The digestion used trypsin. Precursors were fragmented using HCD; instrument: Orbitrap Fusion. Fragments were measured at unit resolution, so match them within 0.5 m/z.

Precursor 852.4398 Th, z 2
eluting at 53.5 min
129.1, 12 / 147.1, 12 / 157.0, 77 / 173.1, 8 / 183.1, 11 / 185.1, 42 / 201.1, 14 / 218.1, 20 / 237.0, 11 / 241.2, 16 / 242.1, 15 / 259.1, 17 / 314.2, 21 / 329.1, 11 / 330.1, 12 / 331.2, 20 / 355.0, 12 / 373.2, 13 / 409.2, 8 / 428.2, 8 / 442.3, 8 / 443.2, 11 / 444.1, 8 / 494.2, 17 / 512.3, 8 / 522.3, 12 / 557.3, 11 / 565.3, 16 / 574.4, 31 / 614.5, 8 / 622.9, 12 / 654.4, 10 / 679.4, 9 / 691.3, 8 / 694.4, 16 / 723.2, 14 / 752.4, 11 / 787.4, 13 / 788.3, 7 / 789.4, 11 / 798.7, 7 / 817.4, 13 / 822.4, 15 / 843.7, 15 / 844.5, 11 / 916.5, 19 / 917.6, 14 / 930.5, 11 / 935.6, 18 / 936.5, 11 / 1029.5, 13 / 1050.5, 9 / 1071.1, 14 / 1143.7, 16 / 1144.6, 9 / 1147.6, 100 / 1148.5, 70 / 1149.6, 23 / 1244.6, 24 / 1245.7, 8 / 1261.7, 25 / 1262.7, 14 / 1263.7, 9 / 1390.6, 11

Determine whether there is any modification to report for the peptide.
Nope.

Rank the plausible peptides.
STASLTNLEHQIYAR, 99%

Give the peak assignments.
157.0: y1-H2O
1244.6: y10
916.5: y7
1143.7: y9
843.7: precursor-H2O(2+)
723.2: y12(2+)
787.4: y6
1029.5: y8
622.9: y10(2+)
522.3: y4
329.1: b4-H2O
679.4: y11(2+)
1144.6: y9+i
409.2: y3
442.3: b5-H2O
1245.7: y10+i

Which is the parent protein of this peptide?
Vacuolar protein sorting 13D (Vps13d, B1ART2), residues 2862 to 2876.

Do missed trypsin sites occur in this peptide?
There are none.